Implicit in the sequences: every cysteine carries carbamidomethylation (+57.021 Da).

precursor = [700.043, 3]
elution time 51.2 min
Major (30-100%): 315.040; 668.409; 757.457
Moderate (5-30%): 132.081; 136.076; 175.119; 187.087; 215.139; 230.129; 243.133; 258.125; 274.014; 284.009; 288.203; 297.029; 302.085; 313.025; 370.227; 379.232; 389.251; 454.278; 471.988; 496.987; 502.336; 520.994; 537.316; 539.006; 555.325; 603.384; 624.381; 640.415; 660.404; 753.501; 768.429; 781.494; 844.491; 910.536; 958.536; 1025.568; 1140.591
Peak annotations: 175.119 -> y1, 288.203 -> y2, 389.251 -> y3, 502.336 -> y4, 603.384 -> y5, 660.404 -> y6, 757.457 -> y7, 379.232 -> y7++, 844.491 -> y8, 958.536 -> y9, 454.278 -> b4, 555.325 -> b5, 668.409 -> b6, 781.494 -> b7, 910.536 -> b8, 1025.568 -> b9, 1140.591 -> b10, 370.227 -> y7-H2O++, 537.316 -> b5-H2O, 640.415 -> a6, 753.501 -> a7, 215.139 -> int. LT, 243.133 -> int. LQ(deam)
Peptide: RSPLTILQ(deam)DDNSPGTLTLR 0.99
Modifications: deamidation on Q8
Monoisotopic mass: 2097.1066 Da
Explained intensity: 62%
Backbone bonds with an ion: 15 of 18
From protein: Cell division cycle-associated protein 3 (CDCA3, Q99618)
Protein's organism: Homo sapiens
Observed mass: 2097.107 Da

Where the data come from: Organism(s): Homo sapiens. Fragmented using HCD.